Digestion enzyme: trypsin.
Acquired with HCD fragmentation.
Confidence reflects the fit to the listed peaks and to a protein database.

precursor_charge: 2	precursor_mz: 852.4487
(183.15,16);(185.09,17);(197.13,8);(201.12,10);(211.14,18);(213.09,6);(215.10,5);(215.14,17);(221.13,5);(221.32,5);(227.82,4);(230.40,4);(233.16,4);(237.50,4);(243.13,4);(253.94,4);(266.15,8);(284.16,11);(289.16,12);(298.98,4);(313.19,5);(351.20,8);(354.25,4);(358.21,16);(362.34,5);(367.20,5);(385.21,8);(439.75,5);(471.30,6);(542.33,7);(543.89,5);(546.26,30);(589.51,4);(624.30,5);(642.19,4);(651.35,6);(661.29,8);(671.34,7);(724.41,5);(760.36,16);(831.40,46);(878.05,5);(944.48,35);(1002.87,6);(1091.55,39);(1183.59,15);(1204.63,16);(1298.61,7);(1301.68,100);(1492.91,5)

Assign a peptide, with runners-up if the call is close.
LSTTPLFIAVDQEGGR
Assignment confidence: secure, 99%

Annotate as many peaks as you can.
183.15,PL-CO internal
201.12,b2
211.14,PL internal
215.10,VD internal
284.16,b3-H2O
289.16,y3
358.21,PLF internal
385.21,b4-H2O
471.30,PLFI internal
542.33,PLFIA internal
546.26,y5
651.35,y12^2
661.29,y6
760.36,y7
831.40,y8
944.48,y9
1091.55,y10
1204.63,y11
1301.68,y12

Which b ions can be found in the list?
b2.

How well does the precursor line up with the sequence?
We calculate m/z 852.4518, so the error is -3.6 ppm.

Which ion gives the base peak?
Ion y12 is the peak at m/z 1301.68: the last 12 residues (PLFIAVDQEGGR), charge 1+.

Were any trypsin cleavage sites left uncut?
It has none.